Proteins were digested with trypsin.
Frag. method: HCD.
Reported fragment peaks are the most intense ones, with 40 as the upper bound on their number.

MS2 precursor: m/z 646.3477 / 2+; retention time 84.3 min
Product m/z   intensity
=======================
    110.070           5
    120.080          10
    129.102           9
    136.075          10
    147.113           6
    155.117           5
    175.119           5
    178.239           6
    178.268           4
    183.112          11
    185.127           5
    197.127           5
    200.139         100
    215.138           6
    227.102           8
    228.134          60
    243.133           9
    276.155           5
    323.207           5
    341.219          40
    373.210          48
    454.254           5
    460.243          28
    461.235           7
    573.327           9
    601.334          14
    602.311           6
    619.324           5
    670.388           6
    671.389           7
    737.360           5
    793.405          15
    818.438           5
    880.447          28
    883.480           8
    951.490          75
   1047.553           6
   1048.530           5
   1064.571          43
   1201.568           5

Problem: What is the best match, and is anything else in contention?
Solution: NLIASGYLSPEK
ID confidence: near certain, 99%

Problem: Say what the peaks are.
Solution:
129.102: y1-H2O
136.075: Imm-Y
147.113: y1
200.139: a2
227.102: internal PE
228.134: b2
276.155: y2
323.207: b3-H2O
341.219: b3
373.210: y3
460.243: y4
573.327: y5
793.405: y7
880.447: y8
951.490: y9
1047.553: y10-NH3
1064.571: y10

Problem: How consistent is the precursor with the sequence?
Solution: The expected m/z is 646.3483, making the error -0.9 ppm.